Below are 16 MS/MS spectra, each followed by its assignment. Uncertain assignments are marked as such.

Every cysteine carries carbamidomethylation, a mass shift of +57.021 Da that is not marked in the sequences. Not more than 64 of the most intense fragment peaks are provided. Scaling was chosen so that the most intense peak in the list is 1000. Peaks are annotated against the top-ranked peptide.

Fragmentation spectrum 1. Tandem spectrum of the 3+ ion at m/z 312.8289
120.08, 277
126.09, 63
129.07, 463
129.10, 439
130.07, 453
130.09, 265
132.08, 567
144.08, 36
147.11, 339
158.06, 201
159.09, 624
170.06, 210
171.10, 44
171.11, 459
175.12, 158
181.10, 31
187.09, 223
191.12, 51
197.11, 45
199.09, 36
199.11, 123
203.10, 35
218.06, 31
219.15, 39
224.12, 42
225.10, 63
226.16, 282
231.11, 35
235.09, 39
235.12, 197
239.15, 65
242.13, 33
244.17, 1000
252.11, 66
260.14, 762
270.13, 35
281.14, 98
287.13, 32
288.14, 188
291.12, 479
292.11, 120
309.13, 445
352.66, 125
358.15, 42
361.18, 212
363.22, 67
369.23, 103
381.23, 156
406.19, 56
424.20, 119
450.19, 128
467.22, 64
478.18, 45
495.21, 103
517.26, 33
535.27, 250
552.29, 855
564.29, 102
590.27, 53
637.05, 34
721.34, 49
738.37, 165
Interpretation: not identified
Measured neutral mass: 935.465 Da

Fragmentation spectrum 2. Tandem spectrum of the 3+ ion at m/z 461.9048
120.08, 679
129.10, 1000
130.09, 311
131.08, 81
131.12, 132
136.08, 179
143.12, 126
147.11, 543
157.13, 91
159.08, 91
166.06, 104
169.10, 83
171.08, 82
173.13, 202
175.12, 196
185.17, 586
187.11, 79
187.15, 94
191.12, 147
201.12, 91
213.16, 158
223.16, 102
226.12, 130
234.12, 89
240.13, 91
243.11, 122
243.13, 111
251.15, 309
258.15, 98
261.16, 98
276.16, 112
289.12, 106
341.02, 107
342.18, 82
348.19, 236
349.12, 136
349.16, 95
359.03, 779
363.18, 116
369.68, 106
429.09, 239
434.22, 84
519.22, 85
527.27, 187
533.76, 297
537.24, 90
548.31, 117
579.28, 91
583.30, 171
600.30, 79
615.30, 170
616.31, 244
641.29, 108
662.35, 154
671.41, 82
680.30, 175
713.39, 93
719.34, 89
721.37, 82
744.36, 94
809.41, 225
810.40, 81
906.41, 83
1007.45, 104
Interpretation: unidentified
Measured neutral mass: 1382.693 Da

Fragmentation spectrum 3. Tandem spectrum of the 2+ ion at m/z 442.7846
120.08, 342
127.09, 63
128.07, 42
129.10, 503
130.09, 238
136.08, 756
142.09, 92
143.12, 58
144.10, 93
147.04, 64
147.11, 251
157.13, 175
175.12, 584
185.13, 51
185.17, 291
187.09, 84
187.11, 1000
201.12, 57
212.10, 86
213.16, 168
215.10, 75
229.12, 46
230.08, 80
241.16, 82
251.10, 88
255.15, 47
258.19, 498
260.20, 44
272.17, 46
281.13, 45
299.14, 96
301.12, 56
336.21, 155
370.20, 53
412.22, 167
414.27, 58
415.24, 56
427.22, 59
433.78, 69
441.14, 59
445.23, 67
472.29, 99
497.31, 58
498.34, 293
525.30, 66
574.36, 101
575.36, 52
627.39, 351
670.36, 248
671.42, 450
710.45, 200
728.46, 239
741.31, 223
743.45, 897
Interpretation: unidentified
Measured neutral mass: 883.555 Da

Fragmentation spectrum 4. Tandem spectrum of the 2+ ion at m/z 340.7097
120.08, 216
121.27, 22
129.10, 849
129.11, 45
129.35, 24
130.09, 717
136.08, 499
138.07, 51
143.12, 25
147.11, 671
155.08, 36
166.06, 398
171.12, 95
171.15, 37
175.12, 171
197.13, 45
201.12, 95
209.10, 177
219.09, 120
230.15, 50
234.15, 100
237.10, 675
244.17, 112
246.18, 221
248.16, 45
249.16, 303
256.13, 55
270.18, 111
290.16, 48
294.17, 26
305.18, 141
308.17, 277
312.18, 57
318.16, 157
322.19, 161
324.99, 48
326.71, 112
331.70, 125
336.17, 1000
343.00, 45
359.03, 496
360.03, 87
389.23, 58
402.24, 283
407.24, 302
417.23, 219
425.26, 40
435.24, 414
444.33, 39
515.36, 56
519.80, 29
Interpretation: unknown
Measured neutral mass: 679.405 Da

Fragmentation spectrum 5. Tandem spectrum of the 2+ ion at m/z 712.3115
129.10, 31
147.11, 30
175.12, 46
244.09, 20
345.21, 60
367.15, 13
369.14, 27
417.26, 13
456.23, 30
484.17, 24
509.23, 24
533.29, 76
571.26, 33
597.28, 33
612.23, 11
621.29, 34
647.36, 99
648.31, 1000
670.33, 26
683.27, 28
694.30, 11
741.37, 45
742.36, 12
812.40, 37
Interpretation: none found
Measured neutral mass: 1422.608 Da

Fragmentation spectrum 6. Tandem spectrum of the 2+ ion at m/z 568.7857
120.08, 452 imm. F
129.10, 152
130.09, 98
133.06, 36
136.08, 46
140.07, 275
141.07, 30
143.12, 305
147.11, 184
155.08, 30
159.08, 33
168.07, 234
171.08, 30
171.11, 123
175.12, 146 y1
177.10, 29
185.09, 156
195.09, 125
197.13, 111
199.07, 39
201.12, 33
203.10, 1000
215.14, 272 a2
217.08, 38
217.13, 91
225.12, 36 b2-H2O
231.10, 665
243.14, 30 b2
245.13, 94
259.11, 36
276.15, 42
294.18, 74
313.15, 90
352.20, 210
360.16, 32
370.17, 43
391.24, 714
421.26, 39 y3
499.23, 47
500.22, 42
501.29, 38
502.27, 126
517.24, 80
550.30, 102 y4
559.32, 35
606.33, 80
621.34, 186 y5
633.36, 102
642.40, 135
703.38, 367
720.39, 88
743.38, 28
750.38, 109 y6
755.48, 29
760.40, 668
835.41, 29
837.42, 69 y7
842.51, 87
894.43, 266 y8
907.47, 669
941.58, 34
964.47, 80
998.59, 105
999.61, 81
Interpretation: ELGSEAEFVR
Confidence in the match: high
Cleavages seen: 7 of 9
Measured neutral mass: 1135.557 Da

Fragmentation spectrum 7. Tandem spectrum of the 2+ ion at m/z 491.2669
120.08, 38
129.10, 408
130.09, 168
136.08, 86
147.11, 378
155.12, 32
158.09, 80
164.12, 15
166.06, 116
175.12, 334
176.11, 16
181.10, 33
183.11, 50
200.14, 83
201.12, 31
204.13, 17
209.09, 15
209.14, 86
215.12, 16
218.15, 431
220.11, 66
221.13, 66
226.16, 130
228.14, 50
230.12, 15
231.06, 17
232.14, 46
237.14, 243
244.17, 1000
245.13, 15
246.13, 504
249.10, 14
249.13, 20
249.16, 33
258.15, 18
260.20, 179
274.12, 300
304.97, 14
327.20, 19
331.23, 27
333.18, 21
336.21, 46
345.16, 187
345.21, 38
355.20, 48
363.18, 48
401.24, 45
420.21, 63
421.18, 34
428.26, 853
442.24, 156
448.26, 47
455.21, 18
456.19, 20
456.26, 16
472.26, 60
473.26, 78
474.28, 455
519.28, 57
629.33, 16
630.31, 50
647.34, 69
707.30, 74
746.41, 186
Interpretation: no peptide assigned
Measured neutral mass: 980.519 Da

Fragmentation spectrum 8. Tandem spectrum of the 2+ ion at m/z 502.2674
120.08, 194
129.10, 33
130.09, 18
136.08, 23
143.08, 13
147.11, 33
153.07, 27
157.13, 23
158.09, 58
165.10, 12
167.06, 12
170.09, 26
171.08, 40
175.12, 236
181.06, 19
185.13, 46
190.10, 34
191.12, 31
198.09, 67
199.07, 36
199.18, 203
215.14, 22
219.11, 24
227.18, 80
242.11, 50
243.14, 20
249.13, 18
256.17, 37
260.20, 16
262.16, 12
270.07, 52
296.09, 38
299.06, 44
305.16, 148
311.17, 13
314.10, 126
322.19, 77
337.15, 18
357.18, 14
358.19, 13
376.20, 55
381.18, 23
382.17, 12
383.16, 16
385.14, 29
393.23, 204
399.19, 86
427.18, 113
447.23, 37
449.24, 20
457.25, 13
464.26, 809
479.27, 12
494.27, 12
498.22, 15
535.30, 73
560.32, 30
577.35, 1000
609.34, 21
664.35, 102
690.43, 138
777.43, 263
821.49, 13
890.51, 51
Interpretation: no peptide assigned
Measured neutral mass: 1002.520 Da

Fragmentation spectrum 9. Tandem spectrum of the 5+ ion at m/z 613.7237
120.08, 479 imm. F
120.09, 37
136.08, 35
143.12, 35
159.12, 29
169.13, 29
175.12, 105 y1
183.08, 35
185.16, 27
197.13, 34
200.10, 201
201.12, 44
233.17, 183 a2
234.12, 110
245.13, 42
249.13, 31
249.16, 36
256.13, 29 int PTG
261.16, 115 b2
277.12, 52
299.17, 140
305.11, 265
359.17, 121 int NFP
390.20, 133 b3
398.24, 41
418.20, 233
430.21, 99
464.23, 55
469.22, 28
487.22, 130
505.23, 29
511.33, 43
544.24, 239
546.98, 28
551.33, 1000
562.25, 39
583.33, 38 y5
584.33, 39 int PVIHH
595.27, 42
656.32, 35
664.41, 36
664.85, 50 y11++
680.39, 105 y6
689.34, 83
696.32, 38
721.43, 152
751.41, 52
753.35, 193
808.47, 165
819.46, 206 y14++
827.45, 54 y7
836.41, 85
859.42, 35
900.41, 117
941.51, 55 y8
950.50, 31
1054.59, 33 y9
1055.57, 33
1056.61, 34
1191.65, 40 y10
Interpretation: LFEFLSENSVNFPVIHHINFPTGIHR
Confidence in the match: high
Cleavages seen: 11 of 25
Measured neutral mass: 3063.582 Da

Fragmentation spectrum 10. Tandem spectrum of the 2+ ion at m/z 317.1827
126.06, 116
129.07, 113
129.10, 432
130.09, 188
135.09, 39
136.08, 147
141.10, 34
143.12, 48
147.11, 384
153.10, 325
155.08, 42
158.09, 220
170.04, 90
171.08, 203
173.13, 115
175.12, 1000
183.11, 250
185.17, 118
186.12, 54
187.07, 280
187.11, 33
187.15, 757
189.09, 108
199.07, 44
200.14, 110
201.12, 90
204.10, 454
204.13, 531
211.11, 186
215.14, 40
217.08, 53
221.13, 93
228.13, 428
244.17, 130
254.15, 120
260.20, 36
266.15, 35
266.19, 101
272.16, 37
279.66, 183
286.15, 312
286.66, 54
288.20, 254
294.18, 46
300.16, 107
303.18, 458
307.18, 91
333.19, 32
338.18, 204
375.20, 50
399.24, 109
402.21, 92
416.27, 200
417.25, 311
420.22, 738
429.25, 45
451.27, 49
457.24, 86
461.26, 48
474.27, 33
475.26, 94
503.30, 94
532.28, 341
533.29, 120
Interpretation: no reliable match
Measured neutral mass: 632.351 Da

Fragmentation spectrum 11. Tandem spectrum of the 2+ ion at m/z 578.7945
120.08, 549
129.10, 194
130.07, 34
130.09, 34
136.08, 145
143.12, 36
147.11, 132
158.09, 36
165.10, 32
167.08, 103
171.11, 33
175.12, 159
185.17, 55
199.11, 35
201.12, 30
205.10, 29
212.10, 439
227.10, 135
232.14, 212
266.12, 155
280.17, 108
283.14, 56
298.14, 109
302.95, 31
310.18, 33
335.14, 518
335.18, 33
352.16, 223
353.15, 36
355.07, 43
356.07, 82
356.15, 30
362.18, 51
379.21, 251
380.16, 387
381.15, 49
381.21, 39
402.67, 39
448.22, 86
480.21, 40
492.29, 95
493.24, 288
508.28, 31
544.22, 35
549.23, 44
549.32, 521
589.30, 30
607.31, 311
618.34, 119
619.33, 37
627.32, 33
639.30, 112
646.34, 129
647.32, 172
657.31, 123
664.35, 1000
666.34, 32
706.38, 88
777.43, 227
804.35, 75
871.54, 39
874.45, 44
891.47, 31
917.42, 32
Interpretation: unassigned
Measured neutral mass: 1155.574 Da

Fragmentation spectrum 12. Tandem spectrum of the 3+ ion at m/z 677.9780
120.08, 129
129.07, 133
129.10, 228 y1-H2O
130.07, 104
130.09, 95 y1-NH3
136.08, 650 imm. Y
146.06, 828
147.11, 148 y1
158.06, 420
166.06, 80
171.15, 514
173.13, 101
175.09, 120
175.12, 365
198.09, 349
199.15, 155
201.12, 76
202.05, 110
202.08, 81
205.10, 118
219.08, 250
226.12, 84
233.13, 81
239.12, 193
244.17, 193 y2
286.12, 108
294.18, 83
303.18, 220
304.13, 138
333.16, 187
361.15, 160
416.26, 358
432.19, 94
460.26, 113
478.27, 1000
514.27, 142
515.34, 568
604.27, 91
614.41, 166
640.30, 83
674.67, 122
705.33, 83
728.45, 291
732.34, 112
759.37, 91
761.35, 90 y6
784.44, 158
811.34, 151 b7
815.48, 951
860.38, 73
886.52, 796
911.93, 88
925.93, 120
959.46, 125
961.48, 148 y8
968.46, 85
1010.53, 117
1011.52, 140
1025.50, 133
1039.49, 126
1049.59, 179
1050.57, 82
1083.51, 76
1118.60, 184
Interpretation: SDEGERHPYSIIDCEPK
Confidence in the match: moderate
Measured neutral mass: 2030.912 Da

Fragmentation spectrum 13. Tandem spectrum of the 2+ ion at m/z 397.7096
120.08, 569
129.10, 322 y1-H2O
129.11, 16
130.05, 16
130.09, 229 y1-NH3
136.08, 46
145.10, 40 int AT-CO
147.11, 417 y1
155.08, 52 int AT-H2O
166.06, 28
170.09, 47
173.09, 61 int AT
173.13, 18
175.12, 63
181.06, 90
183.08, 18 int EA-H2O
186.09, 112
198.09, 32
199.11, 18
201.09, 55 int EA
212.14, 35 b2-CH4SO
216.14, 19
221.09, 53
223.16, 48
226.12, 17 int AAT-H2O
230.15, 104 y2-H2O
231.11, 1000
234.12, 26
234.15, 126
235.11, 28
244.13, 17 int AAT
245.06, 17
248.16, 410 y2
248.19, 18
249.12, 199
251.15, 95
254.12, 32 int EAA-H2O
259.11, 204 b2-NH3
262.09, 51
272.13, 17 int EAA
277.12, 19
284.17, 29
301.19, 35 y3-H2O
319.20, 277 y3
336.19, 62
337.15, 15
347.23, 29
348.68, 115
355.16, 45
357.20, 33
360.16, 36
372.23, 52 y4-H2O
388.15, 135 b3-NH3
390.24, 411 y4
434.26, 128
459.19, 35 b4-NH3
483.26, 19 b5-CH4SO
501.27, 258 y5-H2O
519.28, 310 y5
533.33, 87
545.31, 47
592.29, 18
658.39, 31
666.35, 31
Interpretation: KM(+15.99)EAATK
Confidence in the match: high
Other contenders: NM(+15.99)VSISK (very low)
Different peptides fit this precursor.
Cleavages seen: 5 of 6
Protein: Ubiquitin-like protease family profile domain-containing protein (AN1_LOCUS14777, A0A654FCP6)
Location: 514-520
Protein's organism: Arabidopsis thaliana
Measured neutral mass: 793.405 Da

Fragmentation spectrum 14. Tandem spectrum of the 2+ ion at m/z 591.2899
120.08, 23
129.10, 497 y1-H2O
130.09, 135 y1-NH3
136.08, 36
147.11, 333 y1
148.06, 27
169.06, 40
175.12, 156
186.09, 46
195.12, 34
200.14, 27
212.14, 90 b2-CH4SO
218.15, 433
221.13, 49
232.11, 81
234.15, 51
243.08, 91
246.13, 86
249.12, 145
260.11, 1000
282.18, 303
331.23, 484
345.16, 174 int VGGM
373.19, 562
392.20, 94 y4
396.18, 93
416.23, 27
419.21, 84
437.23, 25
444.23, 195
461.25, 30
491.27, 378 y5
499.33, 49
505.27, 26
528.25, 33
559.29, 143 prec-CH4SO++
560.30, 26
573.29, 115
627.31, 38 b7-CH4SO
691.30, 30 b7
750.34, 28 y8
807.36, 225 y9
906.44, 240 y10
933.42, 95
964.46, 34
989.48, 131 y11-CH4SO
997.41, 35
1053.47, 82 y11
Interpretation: KM(+15.99)VGGSDVGGMK
Confidence in the match: very high
Cleavages seen: 7 of 11
Protein: Probable cinnamyl alcohol dehydrogenase 9 (CAD9, P42734)
Location: 296-307
Protein's organism: Arabidopsis thaliana
Measured neutral mass: 1180.565 Da

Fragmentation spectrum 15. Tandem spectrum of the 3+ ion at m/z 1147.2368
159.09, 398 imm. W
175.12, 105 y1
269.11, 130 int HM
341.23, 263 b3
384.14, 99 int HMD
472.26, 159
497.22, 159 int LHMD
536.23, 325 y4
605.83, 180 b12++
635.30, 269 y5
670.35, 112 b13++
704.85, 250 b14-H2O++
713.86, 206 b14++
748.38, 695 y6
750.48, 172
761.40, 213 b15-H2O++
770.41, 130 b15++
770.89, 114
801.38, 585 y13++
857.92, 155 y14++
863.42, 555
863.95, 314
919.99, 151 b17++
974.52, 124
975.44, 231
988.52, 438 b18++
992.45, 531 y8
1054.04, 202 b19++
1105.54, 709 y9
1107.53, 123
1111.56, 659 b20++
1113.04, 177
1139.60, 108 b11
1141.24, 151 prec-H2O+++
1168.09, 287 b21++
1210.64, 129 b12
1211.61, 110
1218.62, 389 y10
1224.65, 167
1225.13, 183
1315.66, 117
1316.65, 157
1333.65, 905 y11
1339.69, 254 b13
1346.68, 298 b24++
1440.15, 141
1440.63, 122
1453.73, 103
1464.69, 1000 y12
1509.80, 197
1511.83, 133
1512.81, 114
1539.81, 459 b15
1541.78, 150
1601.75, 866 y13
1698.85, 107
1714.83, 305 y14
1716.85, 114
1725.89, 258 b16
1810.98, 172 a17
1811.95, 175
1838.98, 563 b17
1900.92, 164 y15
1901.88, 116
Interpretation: ALRPGGVVCTQAESLWLHMDIIEDIVSNCR
Confidence in the match: very high
Cleavages seen: 17 of 29
Measured neutral mass: 3438.689 Da

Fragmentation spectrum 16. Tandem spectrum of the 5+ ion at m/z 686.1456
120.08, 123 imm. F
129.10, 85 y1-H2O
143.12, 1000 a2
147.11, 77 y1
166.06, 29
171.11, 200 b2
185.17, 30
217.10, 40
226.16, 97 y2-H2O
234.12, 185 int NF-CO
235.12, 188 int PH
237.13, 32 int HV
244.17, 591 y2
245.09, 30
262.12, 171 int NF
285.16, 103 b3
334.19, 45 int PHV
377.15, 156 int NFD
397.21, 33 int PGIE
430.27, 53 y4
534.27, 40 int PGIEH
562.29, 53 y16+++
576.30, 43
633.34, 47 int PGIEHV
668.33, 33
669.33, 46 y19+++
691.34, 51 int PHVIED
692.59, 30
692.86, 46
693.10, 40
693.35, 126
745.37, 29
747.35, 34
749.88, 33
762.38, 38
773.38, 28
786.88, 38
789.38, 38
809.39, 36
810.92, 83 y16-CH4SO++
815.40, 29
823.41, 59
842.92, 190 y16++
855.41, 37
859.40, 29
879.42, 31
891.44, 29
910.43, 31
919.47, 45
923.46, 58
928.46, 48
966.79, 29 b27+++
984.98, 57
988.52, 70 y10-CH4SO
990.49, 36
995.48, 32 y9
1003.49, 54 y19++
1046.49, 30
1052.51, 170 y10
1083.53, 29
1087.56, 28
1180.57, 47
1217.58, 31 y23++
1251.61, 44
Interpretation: GINFDLPHVIEDAPSHPGIEHVGGDM(+15.99)FVSVPK
Confidence in the match: high
Cleavages seen: 11 of 31
Measured neutral mass: 3425.692 Da

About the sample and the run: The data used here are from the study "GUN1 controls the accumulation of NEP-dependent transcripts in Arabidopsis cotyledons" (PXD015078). The origin of the sample is Arabidopsis thaliana. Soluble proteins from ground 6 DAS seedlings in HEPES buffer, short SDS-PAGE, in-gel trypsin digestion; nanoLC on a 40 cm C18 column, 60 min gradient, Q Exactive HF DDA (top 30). Proteins were cut into peptides with trypsin.